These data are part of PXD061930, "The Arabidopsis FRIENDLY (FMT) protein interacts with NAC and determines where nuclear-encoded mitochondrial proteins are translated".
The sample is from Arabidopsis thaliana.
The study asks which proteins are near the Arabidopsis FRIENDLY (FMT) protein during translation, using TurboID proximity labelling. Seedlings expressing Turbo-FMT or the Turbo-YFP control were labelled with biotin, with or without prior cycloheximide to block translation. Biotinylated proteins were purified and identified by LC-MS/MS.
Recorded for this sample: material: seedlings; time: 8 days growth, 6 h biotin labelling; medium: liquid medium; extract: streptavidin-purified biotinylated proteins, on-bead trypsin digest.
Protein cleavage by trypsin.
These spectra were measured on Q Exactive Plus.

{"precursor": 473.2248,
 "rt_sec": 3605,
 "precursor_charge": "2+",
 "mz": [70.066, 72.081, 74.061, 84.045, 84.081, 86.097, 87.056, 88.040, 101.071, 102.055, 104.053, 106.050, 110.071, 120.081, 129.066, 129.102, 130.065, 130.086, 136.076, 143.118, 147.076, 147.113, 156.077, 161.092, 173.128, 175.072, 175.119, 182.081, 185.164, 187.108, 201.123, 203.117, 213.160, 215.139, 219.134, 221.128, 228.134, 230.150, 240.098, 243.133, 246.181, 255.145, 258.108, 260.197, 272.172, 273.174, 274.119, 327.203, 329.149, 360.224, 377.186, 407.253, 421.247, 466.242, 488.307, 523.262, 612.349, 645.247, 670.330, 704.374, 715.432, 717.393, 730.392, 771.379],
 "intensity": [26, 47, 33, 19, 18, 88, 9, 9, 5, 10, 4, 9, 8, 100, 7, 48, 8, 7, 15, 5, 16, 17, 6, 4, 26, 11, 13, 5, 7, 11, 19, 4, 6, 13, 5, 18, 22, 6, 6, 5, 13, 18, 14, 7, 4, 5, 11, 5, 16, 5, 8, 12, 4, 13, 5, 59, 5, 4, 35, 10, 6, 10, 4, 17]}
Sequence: SSTFGSGFR, 0.99
Modified residues: none; Chemical formula: C41H60N12O14; Calculated mass: 944.4352 Da; Mass error: -0.2 ppm; Neutral mass: 944.435 Da; Order not shown by the fragments: S6-F8
Assignments: 74.061 T immonium, 120.081 F immonium, 147.076 a2, 175.072 b2, 175.119 y1, 258.108 b3-H2O, 377.186 y7-H2O^2+, 466.242 y4, 523.262 y5, 670.330 y6, 771.379 y7